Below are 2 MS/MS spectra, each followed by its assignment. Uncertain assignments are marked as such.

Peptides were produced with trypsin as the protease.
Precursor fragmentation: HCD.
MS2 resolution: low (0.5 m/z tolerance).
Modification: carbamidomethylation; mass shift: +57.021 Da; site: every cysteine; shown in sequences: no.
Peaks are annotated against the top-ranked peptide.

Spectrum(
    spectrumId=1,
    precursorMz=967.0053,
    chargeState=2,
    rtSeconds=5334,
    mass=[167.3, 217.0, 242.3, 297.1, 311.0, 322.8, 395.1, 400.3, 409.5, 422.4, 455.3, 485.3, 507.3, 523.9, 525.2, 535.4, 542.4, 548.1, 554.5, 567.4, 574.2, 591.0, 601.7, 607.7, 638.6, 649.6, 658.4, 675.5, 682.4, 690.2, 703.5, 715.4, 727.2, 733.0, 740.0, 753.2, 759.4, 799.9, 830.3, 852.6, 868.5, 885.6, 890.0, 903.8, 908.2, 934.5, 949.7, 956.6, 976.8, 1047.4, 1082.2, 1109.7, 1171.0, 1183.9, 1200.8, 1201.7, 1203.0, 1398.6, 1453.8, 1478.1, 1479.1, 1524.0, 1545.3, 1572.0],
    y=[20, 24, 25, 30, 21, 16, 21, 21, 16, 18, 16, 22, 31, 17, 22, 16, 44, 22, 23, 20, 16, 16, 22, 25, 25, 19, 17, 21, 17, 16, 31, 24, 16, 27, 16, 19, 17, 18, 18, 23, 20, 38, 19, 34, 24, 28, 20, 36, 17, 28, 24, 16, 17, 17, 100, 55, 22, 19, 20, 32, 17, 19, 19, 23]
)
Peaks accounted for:
y11: 1200.8
y11+i: 1201.7
y5: 542.4
y8: 885.6
y9: 956.6
y13: 1478.1
b8-17: 715.4
y8-17: 868.5
y13+i: 1479.1
y12(2+): 682.4
b6: 455.3
Possible sequences: {"AGALAANYPFATIEPNVGR picked at isotope +1": 0.45}

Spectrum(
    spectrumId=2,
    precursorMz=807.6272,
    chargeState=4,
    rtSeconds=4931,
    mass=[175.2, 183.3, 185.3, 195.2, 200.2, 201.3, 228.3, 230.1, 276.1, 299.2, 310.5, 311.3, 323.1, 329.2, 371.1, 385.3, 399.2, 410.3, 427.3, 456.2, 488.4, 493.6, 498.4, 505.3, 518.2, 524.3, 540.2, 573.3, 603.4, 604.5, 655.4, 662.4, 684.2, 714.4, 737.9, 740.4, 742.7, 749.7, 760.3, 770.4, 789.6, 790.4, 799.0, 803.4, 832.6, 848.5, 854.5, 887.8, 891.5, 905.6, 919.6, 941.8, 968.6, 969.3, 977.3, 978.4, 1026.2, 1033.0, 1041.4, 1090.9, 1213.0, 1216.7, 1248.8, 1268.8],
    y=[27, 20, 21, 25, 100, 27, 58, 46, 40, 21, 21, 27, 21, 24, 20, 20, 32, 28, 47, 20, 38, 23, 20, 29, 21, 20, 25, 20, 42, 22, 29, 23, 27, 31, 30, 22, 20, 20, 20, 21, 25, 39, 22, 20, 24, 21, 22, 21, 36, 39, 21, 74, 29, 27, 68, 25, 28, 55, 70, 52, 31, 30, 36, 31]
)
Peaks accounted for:
a2: 200.2
y16(2+): 941.8
y18(2+): 1041.4
y17(2+): 977.3
b2: 228.3
y19(2+): 1090.9
y7(2+): 427.3
y5: 603.4
y4: 488.4
y22(2+): 1248.8
y15(2+): 891.5
y21(2+): 1213.0
b6-18: 714.4
y11: 1268.8
y8: 968.6
b3-18: 311.3
y1: 175.2
b3: 329.2
y6: 740.4
Possible sequences: {"NLTQM[Oxidation]QADEVQATN[Deamidated]FNHATQDLHDAIER": 0.70, "NLTQM[Oxidation]QADEVQATNFNHATQDLHDAIER picked at isotope +1": 0.10, "NLTQM[Oxidation]QADEVQATNFN[Deamidated]HATQDLHDAIER": 0.05}
A deamidated peptide is hard to tell from a heavier isotope of the unmodified one.
Protein match: Catalase (katA, Q59337) | Species: Deinococcus radiodurans